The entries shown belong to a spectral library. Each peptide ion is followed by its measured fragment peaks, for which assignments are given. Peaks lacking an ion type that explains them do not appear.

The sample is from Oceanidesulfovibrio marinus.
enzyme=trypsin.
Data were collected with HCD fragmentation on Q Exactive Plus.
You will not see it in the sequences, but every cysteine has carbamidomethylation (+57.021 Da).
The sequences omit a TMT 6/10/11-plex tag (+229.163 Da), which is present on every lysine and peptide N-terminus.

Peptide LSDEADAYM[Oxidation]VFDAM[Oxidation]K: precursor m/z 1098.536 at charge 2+
1066.534 / 100 "prec-64(2+)"
376.275 / 36 "y1"
230.170 / 35 "intact tag"
860.418 / 19 "b6"
545.312 / 18 "b3"
530.350 / 15 "y3-64"
594.346 / 12 "y3"
343.253 / 8 "b1"
674.357 / 5 "b4"
1094.521 / 5 "b8"
1089.532 / 5 "prec-18(2+)"
931.458 / 5 "b7"
315.259 / 4 "a1"
Est. probability: 99%

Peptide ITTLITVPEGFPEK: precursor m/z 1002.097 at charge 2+
1032.555 / 100 "y7"
602.370 / 54 "y3"
953.623 / 43 "b7-18"
771.517 / 42 "b5"
658.432 / 41 "b4"
230.170 / 33 "intact tag"
872.564 / 32 "b6"
376.275 / 30 "y1"
343.253 / 29 "b1"
971.636 / 27 "b7"
1232.671 / 21 "y9"
545.349 / 19 "b3"
854.555 / 16 "b6-18"
806.461 / 15 "y5"
315.259 / 13 "a1"
444.301 / 13 "b2"
1345.756 / 13 "y10"
1131.623 / 12 "y8"
993.592 / 6 "prec-18(2+) M+1"
630.438 / 5 "a4"
640.422 / 5 "b4-18"
749.437 / 5 "y4"
1661.946 / 5 "y13 M+1"
993.091 / 4 "prec-18(2+)"
1660.937 / 4 "y13"
943.634 / 4 "a7"
1458.846 / 3 "y11"
935.511 / 3 "y6"
1014.547 / 3 "y7-18"
Est. probability: 99%

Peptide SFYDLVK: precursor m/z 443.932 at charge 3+
475.343 / 100 "y2"
376.275 / 98 "y1"
120.081 / 50 "immonium F"
230.170 / 31 "intact tag"
742.360 / 24 "b4"
588.427 / 12 "y3"
Est. probability: 90%